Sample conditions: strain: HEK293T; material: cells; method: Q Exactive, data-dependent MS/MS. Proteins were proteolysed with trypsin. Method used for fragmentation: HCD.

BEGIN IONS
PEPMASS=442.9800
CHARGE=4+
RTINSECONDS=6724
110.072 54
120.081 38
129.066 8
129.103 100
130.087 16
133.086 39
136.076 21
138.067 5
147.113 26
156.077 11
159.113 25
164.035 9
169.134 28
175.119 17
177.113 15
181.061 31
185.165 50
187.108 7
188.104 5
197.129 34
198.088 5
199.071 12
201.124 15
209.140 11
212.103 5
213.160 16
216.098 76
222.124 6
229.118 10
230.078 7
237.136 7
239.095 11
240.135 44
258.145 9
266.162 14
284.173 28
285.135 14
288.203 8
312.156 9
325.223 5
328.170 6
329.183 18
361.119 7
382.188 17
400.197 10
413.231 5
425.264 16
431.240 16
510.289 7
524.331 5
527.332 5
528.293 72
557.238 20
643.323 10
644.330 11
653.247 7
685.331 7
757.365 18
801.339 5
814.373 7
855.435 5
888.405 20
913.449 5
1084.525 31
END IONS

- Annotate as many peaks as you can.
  [(110.072, "imm. H"), (120.081, "imm. F"), (129.103, "y1-H2O"), (130.087, "y1-NH3"), (147.113, "y1"), (188.104, "a2"), (198.088, "b2-H2O"), (199.071, "b2-NH3"), (216.098, "b2"), (266.162, "y2-H2O"), (284.173, "y2"), (312.156, "b3-NH3"), (325.223, "internal KPV"), (328.170, "internal PVM"), (329.183, "b3"), (361.119, "internal MND"), (382.188, "internal PFH"), (413.231, "y3-H2O"), (431.240, "y3"), (528.293, "y4"), (557.238, "internal PVMND"), (643.323, "y5"), (757.365, "y6"), (888.405, "y7"), (1084.525, "y9")]

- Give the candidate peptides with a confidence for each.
  SQLVEKPVMNDPFHK 90%

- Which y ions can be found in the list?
  y1, y2, y3, y4, y5, y6, y7 and y9.

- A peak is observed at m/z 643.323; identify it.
  It is y5 at m/z 643.323: the last 5 residues (DPFHK), charge 1+.